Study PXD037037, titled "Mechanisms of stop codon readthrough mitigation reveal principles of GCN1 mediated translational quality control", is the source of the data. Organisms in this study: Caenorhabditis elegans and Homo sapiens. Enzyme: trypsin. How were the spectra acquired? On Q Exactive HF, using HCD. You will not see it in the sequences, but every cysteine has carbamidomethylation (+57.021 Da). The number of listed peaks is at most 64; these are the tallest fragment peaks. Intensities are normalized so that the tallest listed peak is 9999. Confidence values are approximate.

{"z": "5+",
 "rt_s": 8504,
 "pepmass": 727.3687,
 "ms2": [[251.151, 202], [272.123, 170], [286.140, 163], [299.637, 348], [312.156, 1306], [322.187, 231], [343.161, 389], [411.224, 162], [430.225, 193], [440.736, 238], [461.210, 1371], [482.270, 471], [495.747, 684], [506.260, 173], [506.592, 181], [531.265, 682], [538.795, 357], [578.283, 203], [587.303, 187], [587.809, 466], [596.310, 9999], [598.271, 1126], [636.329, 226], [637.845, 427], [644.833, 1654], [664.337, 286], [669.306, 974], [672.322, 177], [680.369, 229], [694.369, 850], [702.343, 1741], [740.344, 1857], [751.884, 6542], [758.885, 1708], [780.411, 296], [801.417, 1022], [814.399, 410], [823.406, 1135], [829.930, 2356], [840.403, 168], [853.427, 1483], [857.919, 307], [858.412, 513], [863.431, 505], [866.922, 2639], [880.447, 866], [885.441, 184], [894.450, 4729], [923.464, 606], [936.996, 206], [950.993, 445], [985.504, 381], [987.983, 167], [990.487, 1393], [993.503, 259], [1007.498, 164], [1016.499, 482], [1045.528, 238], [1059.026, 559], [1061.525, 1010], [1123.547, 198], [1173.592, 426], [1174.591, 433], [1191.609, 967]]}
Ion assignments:
mz,ion
596.31,b10^2
751.88,b13^2
894.45,b16^2
866.92,y17^2
829.93,b15^2
740.34,y8
702.34,y14^2
758.89,y15^2
644.83,b11^2
853.43,y9
990.49,y10
461.21,y5
312.16,internal PVD
823.41,y16^2
598.27,y6
801.42,b14^2
1061.53,y11
669.31,y7
1191.61,b10
694.37,b12^2
495.75,y10^2
531.27,y11^2
923.46,y18^2
1059.03,b19^2
858.41,y17-NH3^2
863.43,b7-NH3
1016.50,y20^2
587.81,y12^2
950.99,b17^2
1174.59,b10-H2O iso1
1173.59,b10-H2O
814.40,y16-H2O^2
343.16,internal LDN
985.50,b18-H2O^2
538.80,b9^2
299.64,y6^2
857.92,y17-H2O^2
440.74,b7^2
322.19,internal LAH
578.28,y17^3
251.15,internal HL
1123.55,y22^2
430.23,b11^3
587.30,b10-H2O^2
885.44,b16-H2O^2
506.59,y15^3 iso1
506.26,y15^3
272.12,internal DVG
987.98,y19^2
1007.50,y20-H2O^2
286.14,internal VGE
411.22,internal VDPV
Plausible peptides:
1. (+42.01)-ADRREPIPVDPVDVGELSELDNLAHLAAHGGDGR | 99%
Modifications: acetylation on the N-terminus | Molecular formula: C154H246N48O54 | Calculated monoisotopic mass: 3631.7979 Da | Precursor error: +2.5 ppm | Share of listed intensity explained: 94% | Bonds covered: 21 of 33 | Organism: Caenorhabditis elegans | Precursor neutral mass: 3631.807 Da